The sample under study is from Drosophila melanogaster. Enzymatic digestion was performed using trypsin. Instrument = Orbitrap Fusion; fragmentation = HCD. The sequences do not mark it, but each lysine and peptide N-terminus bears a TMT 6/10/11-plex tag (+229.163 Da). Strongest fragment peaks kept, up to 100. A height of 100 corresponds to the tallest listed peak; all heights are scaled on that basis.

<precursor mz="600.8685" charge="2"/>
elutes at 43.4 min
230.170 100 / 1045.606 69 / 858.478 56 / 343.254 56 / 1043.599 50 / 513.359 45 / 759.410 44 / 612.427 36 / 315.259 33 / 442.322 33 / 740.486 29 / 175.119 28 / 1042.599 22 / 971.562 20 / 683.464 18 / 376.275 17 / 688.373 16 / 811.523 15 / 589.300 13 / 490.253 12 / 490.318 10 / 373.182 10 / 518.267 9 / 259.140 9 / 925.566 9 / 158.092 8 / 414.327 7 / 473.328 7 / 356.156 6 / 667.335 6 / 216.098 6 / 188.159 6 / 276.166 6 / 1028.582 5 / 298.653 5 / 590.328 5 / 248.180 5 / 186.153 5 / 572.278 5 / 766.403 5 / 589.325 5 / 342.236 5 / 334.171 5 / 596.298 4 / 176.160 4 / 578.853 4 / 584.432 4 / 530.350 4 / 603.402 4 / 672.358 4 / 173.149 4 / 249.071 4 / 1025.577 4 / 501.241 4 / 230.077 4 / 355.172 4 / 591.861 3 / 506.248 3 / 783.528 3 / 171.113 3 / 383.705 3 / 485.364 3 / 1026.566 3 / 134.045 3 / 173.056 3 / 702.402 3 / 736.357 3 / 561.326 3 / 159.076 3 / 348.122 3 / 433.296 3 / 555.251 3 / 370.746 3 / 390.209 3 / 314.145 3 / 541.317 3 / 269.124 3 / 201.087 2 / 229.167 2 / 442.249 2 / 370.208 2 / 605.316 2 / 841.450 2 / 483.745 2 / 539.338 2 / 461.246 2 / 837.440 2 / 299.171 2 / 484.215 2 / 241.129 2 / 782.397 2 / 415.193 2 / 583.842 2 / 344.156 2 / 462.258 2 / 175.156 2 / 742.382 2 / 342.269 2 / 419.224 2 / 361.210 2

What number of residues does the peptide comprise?
Residue count: 10.

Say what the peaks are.
175.119 → y1 +R
276.166 → y2 +T
390.209 → y3 +N
461.246 → y4 +A
518.267 → y5 +G
589.300 → y6 +A
688.373 → y7 +V
759.410 → y8 +A
858.478 → y9 +V
343.254 → b1 +L
442.322 → b2 +V
513.359 → b3 +A
612.427 → b4 +V
683.464 → b5 +A
740.486 → b6 +G
811.523 → b7 +A
925.566 → b8 +N
158.092 → y1-NH3
259.140 → y2-NH3
373.182 → y3-NH3
501.241 → y5-NH3
572.278 → y6-NH3
742.382 → y8-NH3
841.450 → y9-NH3
315.259 → a1
414.327 → a2
485.364 → a3
584.432 → a4
783.528 → a7
591.861 → prec-H2O++
171.113 → VA internal
216.098 → NT internal
299.171 → AVAG internal
314.145 → AGAN internal
344.156 → GANT internal
230.170 → intact tag

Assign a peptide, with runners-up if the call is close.
LVAVAGANTR
ID confidence: confident, 99%

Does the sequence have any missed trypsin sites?
Zero missed sites.

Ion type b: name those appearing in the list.
b1, b2, b3, b4, b5, b6, b7 and b8.